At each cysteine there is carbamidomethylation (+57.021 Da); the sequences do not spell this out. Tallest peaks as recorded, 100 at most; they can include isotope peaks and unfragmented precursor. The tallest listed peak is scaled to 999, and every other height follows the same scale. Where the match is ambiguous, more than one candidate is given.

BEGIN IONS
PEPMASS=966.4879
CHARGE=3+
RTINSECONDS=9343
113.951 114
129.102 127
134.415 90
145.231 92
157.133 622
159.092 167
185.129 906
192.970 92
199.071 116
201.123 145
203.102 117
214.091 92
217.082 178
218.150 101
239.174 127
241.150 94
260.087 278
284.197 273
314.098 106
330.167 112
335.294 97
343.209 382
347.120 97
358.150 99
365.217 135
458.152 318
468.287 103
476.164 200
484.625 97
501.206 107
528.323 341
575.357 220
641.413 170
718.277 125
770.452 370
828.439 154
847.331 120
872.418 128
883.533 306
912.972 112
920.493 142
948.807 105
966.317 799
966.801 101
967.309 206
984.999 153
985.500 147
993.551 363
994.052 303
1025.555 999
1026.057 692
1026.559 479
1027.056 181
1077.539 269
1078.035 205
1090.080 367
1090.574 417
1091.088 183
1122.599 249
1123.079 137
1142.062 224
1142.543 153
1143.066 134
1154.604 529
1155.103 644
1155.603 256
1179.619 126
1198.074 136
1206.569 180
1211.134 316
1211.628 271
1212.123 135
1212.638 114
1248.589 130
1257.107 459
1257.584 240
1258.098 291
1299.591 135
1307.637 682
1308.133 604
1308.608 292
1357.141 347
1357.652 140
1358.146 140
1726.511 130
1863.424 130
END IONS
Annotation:
y3 +PAR: 343.21
y5 +GK: 528.32
y6 +I: 641.41
y7 +E: 770.45
y8 +L: 883.53
y15 2+: 912.97
y17 2+ +GS: 985.00
y19 2+ +GQ: 1077.54
y20 2+ +E: 1142.06
y22 2+ +TE: 1257.11
y23 2+ +T: 1307.64
b2 +AL: 185.13
b3 +V: 284.20
y21-NH3 2+: 1198.07
y22-NH3 2+: 1248.59
a2: 157.13
internal VT: 201.12
internal TT: 203.10
immonium W: 159.09
y17 2+ isotope: 985.50
y19 2+ isotope: 1078.04
y23 2+ isotope: 1308.13
Likeliest peptide: ALVTTEEGQGSHDFIENWLEIGKPAR 99%
Mods: none
Chemical formula: C128H197N35O42
Calculated monoisotopic mass: 2896.4355 Da
Backbone bonds with an ion: 12 of 25
Source protein: Carbonic anhydrase (LOC112286940, A0A7I4BP56)
Position in protein: 197-222
Observed mass: 2896.442 Da

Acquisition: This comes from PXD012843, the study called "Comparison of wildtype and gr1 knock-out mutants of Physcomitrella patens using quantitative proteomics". Taxon: Physcomitrium patens. Recorded for this sample: material: protonema; treatment: high light; time: 1 h; mixed genotypes: wild type background (plastid roGFP2 sensor line) and gr1 knockout. Cleavage enzyme: trypsin. MS/MS on Q Exactive, fragmentation by HCD.